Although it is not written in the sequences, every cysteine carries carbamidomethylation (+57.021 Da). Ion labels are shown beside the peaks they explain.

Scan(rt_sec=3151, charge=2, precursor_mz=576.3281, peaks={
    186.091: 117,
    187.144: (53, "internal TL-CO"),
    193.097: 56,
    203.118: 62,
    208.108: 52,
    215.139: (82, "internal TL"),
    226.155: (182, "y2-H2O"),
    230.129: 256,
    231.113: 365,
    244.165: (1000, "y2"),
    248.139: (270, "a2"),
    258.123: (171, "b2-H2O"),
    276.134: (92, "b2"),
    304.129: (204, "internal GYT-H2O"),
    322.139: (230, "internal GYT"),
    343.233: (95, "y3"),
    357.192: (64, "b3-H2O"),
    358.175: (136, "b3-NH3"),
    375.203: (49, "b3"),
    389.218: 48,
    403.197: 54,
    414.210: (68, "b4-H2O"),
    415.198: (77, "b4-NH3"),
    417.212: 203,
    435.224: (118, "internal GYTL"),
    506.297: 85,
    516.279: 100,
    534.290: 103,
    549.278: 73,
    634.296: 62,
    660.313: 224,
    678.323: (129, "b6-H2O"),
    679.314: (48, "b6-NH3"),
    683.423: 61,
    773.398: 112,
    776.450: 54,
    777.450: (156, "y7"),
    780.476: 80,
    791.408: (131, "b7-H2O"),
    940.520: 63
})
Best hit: QFVGYTLVPK (very likely)
Modifications: none | Molecular formula: C56H86N12O14 | Calculated mass: 1150.6386 Da | Mass error: +2.6 ppm | Bond coverage: 4 of 9 | Order not fixed by the main ion series: Q1-F2, G4-L7, P9-K10

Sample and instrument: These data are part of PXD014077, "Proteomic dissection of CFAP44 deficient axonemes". Origin (species): Leishmania mexicana MHOM/GT/2001/U1103. The study asks how loss of the axonemal protein CFAP44 changes the protein composition of the Leishmania mexicana flagellar axoneme. Flagellar skeletons were purified from CFAP44 knockout promastigotes and the parental Cas9 T7 line and compared by label-free quantitative proteomics. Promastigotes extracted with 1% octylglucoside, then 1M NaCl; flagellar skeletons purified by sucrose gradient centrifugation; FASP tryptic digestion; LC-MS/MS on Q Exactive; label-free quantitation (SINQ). Sample details: strain: MHOM/GT/2001/U1103 Cas9 T7; material: flagellar skeletons (axonemes) of promastigotes; genotype: parental (Cas9 T7); extract: detergent- and salt-insoluble flagellar skeleton fraction. Enzyme used for proteolysis: trypsin. Acquisition details: instrument Q Exactive, fragmentation HCD.